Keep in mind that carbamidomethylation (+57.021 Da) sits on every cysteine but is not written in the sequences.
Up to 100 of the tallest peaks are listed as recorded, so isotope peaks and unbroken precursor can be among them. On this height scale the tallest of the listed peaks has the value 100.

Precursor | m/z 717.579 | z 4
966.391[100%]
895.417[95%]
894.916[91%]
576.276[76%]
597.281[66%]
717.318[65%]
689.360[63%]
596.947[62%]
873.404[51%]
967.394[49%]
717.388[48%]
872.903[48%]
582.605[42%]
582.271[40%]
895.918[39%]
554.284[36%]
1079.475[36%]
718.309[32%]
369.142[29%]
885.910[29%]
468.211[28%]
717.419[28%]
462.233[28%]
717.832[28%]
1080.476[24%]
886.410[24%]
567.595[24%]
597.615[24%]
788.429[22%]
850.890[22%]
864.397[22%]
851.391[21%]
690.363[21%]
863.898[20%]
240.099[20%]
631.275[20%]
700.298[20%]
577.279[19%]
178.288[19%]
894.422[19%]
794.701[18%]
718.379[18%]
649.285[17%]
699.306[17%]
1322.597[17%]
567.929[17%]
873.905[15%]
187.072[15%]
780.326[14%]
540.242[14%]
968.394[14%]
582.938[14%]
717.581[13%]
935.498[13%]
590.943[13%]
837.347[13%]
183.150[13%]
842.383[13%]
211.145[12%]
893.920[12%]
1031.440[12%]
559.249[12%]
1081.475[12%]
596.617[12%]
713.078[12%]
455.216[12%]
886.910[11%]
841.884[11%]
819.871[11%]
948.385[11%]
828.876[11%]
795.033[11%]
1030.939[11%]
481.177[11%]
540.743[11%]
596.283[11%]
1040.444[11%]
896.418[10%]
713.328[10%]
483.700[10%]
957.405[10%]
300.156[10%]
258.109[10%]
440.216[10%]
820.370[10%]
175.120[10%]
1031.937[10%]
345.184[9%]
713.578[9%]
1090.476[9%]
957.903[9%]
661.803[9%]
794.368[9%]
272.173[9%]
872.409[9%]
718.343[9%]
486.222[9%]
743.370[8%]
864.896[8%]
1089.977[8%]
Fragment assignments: y1 +R (175.120), y4 +GTE (462.233), y5 +N (576.276), y6 +I (689.360), y6++ (345.184), y7 +V (788.429), y8 +F (935.498), y16++ (894.916), b2 +EQ (258.109), b4 +EV (486.222), b5 +Y (649.285), b6 +M (780.326), b7 +G (837.347), b8 +E (966.391), b9 +I (1079.475), y5-NH3 (559.249), y16-H2O++ (885.910), b2-H2O (240.099), b3-H2O (369.142), b4-H2O (468.211), b5-H2O (631.275), b8-H2O (948.385), p-H2O++++ (713.078), p-NH3++++ (713.328), p++++ (717.581), internal IP-CO (183.150), internal GE (187.072), internal IP (211.145), internal GEI (300.156), internal YMGE (481.177), y5 M+1 (577.279), y6 M+1 (690.363), p-NH3++++ M+1 (713.578), p++++ M+1 (717.832), y16-H2O++ M+1 (886.410), y16-H2O++ M+2 (886.910), y16++ M+1 (895.417), y16++ M+2 (895.918), y16++ M+3 (896.418), b8 M+1 (967.394), b8 M+2 (968.394), b9 M+1 (1080.476), b9 M+2 (1081.475)
Likeliest peptide: EQEVYMGEIPLMTDNGTFVINGTER plus an aluminium ion in place of three protons (+23.958 Da), site not determined (very likely)
Neutral mass: 2866.287 Da

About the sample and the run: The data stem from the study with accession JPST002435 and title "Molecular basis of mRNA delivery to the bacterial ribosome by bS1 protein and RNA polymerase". The sample was prepared from Escherichia coli. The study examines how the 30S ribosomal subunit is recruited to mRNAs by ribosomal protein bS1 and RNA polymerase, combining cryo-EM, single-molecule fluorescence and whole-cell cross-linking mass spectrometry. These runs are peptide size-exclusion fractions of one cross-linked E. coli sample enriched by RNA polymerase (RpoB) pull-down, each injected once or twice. Sample details: fraction: peptide SEC fraction 7. Cleavage enzyme: trypsin. Recorded with HCD fragmentation (instrument: Orbitrap Fusion Lumos).